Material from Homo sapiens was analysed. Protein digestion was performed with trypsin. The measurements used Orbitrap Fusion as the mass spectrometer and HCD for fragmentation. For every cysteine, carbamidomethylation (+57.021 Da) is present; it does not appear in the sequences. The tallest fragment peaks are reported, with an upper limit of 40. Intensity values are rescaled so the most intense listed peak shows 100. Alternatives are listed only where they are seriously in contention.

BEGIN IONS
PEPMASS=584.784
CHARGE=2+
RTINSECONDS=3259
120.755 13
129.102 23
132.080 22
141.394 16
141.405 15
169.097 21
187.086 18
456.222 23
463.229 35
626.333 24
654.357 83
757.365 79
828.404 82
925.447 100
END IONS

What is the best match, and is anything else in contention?
GWPAMGIHGDK 0.99

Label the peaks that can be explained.
129.102: y1-H2O, 169.097: internal-PA, 456.222: y4, 463.229: y9++, 626.333: y6, 757.365: y7, 828.404: y8, 925.447: y9

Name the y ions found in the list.
y4, y6, y7, y8 and y9.

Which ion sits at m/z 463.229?
The peak at m/z 463.229 comes from y9++, that is, the last 9 residues (PAMGIHGDK), charge 2+.

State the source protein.
Probable ATP-dependent RNA helicase DDX5 (DDX5, P17844), residues 365 to 375.

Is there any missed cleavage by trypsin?
None were missed.